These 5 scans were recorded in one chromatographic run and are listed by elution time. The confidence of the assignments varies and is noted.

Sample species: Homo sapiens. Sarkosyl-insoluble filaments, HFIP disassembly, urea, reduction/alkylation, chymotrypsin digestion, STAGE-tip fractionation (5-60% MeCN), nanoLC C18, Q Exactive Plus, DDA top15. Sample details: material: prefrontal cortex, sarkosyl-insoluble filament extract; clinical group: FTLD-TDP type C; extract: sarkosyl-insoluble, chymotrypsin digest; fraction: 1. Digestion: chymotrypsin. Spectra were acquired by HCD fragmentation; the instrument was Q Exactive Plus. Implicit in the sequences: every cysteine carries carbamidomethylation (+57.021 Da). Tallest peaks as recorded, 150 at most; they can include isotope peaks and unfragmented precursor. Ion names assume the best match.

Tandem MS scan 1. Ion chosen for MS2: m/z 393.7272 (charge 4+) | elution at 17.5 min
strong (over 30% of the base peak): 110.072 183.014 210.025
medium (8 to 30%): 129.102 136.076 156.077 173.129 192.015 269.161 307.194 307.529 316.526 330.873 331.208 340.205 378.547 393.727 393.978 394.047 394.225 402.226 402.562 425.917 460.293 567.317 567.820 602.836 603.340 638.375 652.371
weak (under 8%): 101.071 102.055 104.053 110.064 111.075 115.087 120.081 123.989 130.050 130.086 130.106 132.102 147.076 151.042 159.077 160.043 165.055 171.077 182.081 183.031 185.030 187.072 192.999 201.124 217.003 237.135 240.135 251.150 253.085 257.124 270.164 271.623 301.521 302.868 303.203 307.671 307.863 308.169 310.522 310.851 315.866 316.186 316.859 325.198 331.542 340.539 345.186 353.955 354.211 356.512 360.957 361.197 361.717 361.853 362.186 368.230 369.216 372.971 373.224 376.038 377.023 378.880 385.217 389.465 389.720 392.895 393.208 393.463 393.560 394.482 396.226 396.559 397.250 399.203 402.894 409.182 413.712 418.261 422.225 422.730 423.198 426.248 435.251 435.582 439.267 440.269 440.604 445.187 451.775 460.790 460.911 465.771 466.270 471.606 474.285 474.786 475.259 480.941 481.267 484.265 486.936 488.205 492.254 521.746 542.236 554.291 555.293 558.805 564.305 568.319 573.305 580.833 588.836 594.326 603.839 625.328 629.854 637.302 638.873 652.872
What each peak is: 132.102 [y1 +L] | 269.161 [y2 +H] | 368.230 [y3 +V] | 439.267 [y4 +A] | 554.291 [y5 +D] | 625.328 [y6 +A] | 474.285 [b7++] | 316.526 [b7+++] | 340.205 [b8+++ +A] | 567.317 [b9++ +D] | 378.547 [b9+++] | 602.836 [b10++ +A] | 402.226 [b10+++] | 652.371 [b11++ +V] | 435.251 [b11+++] | 251.150 [y2-H2O] | 465.771 [b7-NH3++] | 558.805 [b9-NH3++] | 594.326 [b10-NH3++] | 393.727 [precursor++++] | 308.169 [internal AVH] | 423.198 [internal DAVH] | 101.071 [immonium Q] | 110.072 [immonium H] | 111.075 [immonium H isotope] | 270.164 [y2 isotope] | 316.859 [b7+++ isotope] | 340.539 [b8+++ isotope] | 378.880 [b9+++ isotope] | 393.978 [precursor++++ isotope] | 394.225 [precursor++++ 2nd isotope] | 402.562 [b10+++ isotope] | 402.894 [b10+++ 2nd isotope] | 435.582 [b11+++ isotope] | 474.786 [b7++ isotope] | 555.293 [y5 isotope] | 567.820 [b9++ isotope] | 568.319 [b9++ 2nd isotope] | 603.340 [b10++ isotope] | 603.839 [b10++ 2nd isotope] | 652.872 [b11++ isotope]
Best candidate: RQRIKQHADAVHL, 95%

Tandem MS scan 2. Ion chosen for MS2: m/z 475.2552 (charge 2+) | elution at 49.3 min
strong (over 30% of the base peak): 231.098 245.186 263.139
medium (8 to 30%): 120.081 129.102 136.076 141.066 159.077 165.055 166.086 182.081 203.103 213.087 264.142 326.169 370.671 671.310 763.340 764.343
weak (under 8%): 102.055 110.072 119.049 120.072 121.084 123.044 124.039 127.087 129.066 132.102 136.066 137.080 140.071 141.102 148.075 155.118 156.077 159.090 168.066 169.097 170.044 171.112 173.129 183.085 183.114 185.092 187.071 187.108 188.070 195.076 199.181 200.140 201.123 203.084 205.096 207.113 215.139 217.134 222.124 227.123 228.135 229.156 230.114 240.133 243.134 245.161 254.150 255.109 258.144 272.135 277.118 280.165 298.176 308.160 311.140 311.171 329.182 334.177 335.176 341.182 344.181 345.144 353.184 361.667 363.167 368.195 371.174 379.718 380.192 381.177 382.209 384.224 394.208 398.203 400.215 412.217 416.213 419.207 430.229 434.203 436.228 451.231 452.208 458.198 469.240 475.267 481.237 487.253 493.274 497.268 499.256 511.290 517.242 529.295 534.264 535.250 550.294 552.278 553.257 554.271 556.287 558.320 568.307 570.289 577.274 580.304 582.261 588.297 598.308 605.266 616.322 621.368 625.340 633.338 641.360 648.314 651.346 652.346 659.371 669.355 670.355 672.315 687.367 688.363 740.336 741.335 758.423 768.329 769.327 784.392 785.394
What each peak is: 166.086 [y1 +F] | 263.139 [y2 +P] | 334.177 [y3 +A] | 258.144 [b2 +EK] | 329.182 [b3 +A] | 430.229 [b4 +T] | 529.295 [b5 +V] | 687.367 [b7 +SA] | 148.075 [y1-H2O] | 240.133 [b2-H2O] | 311.171 [b3-H2O] | 412.217 [b4-H2O] | 511.290 [b5-H2O] | 669.355 [b7-H2O] | 102.055 [a1] | 659.371 [a7] | 120.081 [immonium F] | 121.084 [immonium F isotope] | 264.142 [y2 isotope] | 670.355 [b7-H2O isotope]
Best candidate: EKATVSAPF, 90%

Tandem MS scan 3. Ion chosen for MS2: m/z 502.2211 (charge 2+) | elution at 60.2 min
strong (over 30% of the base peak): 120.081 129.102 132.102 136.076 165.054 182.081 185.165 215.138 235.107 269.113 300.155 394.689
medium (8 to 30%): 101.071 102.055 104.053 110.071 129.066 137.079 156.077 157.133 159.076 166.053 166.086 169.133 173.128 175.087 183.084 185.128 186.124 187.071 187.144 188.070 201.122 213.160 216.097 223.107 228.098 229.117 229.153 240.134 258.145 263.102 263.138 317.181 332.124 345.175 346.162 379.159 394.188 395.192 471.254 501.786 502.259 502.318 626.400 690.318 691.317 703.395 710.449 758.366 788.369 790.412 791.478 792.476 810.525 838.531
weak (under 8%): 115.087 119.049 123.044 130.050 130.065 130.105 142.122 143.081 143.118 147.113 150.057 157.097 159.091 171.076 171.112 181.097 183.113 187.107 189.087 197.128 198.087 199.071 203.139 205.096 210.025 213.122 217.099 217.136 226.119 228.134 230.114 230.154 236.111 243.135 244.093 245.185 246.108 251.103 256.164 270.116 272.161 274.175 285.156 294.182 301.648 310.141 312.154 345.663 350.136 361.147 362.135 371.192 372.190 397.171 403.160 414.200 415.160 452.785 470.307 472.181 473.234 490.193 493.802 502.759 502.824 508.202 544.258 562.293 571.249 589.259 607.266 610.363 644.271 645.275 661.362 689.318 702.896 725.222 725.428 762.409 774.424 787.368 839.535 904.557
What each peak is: 182.081 [y1 +Y] | 269.113 [y2 +S] | 397.171 [y3 +Q] | 263.102 [b2 +DF] | 350.136 [b3 +S] | 508.202 [b5 +TG] | 607.266 [b6 +V] | 251.103 [y2-H2O] | 379.159 [y3-H2O] | 332.124 [b3-H2O] | 490.193 [b5-H2O] | 589.259 [b6-H2O] | 235.107 [a2] | 228.098 [internal STG-H2O] | 240.134 [internal TGV-H2O] | 246.108 [internal STG] | 258.145 [internal TGV] | 285.156 [internal GVQ] | 345.175 [internal STGV] | 372.190 [internal GVQS] | 101.071 [immonium Q] | 120.081 [immonium F] | 136.076 [immonium Y] | 137.079 [immonium Y isotope] | 183.084 [y1 isotope] | 236.111 [a2 isotope] | 270.116 [y2 isotope]
Best candidate: DFSTGVQSY, 95%

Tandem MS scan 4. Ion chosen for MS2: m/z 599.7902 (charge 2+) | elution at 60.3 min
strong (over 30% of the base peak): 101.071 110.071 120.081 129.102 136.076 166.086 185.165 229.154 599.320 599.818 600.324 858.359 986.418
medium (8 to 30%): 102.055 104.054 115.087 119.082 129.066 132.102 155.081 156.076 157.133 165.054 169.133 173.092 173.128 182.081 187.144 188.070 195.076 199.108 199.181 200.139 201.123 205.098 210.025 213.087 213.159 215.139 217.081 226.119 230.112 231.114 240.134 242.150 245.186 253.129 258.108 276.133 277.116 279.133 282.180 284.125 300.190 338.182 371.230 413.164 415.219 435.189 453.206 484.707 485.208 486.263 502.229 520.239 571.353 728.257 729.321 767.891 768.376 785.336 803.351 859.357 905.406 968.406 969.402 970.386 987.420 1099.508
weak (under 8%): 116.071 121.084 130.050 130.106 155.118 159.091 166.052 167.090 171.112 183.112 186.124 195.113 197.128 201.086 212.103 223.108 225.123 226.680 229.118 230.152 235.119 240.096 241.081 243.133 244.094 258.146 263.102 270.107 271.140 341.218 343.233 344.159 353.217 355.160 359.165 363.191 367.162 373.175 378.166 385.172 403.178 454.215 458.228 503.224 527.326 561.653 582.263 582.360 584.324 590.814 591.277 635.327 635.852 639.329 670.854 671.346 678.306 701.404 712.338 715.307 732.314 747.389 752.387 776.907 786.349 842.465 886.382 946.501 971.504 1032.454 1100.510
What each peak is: 182.081 [y1 +Y] | 338.182 [y2 +R] | 453.206 [y3 +D] | 729.321 [y5 +EF] | 858.359 [y6 +E] | 986.418 [y7 +Q] | 1099.508 [y8 +L] | 213.159 [b2 +VL] | 341.218 [b3 +Q] | 582.263 [y4-H2O] | 968.406 [y7-H2O] | 969.402 [y7-NH3] | 484.707 [y7-H2O++] | 185.165 [a2] | 591.277 [precursor-NH3++] | 101.071 [immonium Q] | 102.055 [immonium E] | 120.081 [immonium F] | 136.076 [immonium Y] | 121.084 [immonium F isotope] | 485.208 [y7-H2O++ isotope] | 859.357 [y6 isotope] | 987.420 [y7 isotope] | 1100.510 [y8 isotope]
Best candidate: VLQEEFDRY, 98%

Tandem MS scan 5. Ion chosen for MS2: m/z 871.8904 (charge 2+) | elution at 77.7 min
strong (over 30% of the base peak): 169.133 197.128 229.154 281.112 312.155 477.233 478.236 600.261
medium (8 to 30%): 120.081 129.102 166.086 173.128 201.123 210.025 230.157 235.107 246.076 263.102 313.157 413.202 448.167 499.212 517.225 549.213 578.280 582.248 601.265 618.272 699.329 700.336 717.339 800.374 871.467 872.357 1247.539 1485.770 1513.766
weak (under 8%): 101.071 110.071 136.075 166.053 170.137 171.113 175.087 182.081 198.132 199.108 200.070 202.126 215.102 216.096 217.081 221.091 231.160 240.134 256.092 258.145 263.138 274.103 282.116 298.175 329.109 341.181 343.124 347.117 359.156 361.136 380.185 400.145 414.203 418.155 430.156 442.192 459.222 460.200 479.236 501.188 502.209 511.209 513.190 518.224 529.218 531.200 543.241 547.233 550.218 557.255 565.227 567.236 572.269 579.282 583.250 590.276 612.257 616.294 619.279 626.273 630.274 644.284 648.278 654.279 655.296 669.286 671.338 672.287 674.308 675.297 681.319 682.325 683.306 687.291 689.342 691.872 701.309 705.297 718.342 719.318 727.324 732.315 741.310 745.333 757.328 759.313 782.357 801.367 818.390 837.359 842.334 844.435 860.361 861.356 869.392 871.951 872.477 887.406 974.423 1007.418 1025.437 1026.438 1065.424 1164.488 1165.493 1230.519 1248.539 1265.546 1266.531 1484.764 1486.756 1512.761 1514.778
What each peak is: -
Best candidate: none found